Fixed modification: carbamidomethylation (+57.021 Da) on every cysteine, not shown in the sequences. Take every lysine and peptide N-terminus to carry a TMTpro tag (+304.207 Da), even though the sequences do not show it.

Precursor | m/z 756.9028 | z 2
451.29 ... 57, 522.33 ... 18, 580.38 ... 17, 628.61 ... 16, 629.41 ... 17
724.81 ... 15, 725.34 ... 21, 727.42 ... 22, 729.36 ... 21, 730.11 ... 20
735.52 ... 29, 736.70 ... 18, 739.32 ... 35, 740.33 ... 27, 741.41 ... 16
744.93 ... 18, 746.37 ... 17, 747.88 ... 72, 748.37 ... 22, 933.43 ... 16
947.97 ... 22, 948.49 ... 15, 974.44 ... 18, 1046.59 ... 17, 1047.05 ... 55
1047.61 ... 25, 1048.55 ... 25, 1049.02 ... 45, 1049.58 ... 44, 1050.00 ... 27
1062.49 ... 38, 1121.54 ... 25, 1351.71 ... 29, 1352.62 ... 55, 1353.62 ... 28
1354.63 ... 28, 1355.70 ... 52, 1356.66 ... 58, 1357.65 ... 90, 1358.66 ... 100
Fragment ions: 451.29: y_1 +K, 580.38: y_2 +E, 727.42: y_3 +F, 974.44: y_5 +SC, 1121.54: y_6 +F, 933.43: b_5, 1062.49: b_6 +E, 747.88: precursor-H2O 2+
Possible sequences:
- SFSCFEK (0.99)
Molecular formula: C56[13C]14H107N11[15N]4O19S
Calculated monoisotopic mass: 1511.7939 Da
Error: -1.9 ppm
Share of listed intensity explained: 21%
Cleavages seen: 5 of 6
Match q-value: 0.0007
Measured neutral mass: 1511.791 Da

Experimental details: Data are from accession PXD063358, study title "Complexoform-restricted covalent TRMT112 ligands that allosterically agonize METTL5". The biological source of the sample is Homo sapiens. Experimental condition: strain: Ramos; material: cells; extract: streptavidin enrichment of probe-labelled proteins (protein-directed ABPP); method: TMT multiplex, MS3, Orbitrap; multiplexed conditions: DMSO or competitors FWG-1A, FWG-1B, FWG-2A, FWG-2B (50 µM, 3 h) followed by alkyne probes FWG-3A, FWG-3B, FWG-4A, FWG-4B (10 µM, 1 h); fraction: 08. Proteins were subjected to digestion with trypsin. Frag. method: CID. MS2 resolution: low (0.5 m/z tolerance).